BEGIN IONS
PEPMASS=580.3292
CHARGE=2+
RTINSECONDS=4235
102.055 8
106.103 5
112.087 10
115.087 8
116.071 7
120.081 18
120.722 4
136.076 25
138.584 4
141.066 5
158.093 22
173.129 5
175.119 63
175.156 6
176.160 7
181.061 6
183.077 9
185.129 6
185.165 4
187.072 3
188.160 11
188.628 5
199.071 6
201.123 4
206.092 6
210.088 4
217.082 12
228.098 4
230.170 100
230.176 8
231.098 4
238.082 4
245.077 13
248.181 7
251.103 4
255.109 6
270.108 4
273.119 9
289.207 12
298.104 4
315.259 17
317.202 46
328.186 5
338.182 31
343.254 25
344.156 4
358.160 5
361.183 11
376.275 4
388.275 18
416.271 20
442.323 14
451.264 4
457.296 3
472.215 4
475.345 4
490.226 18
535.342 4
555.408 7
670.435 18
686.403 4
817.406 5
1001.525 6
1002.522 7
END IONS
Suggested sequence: [TMT6plex]-LVLDEADR (0.75); alternatively [TMT6plex]-IVLDEADR (0.15); alternatively [TMT6plex]-LVIDEADR (0.05)
The sequence fits with Ile and with Leu.
Assigned peaks (first sequence):
230.170  cleaved tag
175.119  y1
343.254  b1
158.093  y1-NH3
490.226  y4
670.435  b4
315.259  a1
442.323  b2
361.183  y3
112.087  immonium R-NH3
273.119  y2-NH3
102.055  immonium E
555.408  b3
328.186  internal VLD
817.406  y7
358.160  internal LDE
472.215  y4-H2O
344.156  y3-NH3

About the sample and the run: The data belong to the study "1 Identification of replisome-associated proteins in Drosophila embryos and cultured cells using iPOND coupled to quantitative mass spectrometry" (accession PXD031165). Organism: Drosophila melanogaster. Conditions of this sample: material: whole embryos; time: 3-5 h after egg laying (post-MZT); extract: iPOND streptavidin pull-down of EdU-labelled nascent chromatin; multiplexed conditions: EdU pulse and thymidine chase replicates. Digested with trypsin. Dissociation method: HCD.